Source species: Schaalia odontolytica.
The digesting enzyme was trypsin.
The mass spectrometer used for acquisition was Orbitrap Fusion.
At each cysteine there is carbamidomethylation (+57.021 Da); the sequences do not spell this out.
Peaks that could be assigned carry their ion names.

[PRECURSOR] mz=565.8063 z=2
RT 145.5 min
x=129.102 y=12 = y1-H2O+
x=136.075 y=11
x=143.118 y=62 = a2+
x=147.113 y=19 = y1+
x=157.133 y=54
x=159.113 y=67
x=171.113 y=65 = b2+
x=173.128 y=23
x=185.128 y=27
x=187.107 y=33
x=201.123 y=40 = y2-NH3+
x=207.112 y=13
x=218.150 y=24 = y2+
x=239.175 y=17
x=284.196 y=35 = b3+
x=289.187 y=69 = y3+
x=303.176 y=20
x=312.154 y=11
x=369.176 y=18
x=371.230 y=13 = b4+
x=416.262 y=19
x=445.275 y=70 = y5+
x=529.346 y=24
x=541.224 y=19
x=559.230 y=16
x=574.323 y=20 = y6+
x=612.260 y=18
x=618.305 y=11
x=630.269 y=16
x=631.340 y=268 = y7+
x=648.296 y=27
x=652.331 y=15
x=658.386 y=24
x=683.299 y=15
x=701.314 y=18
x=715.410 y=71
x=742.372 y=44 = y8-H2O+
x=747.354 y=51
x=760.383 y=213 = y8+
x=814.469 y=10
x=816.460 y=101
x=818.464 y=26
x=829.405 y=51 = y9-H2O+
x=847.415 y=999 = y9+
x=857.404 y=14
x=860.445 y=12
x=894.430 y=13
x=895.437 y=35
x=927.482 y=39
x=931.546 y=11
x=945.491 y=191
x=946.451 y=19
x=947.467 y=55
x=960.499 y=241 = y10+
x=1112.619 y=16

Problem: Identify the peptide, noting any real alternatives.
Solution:
#1 GLISEGEGVAAK, probability 0.99

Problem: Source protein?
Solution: NDP-hexose 4-ketoreductase (CYJ22_02020, A0A2I1I2D4), residues 40 to 51; the same sequence is also encoded elsewhere (other genes: 3).

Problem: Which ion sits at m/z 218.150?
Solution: Ion: y2+. m/z: 218.150. Corresponds to the last 2 residues (AK), charge 1+.

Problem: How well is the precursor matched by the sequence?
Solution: We calculate m/z 565.8062, so the error is +0.1 ppm.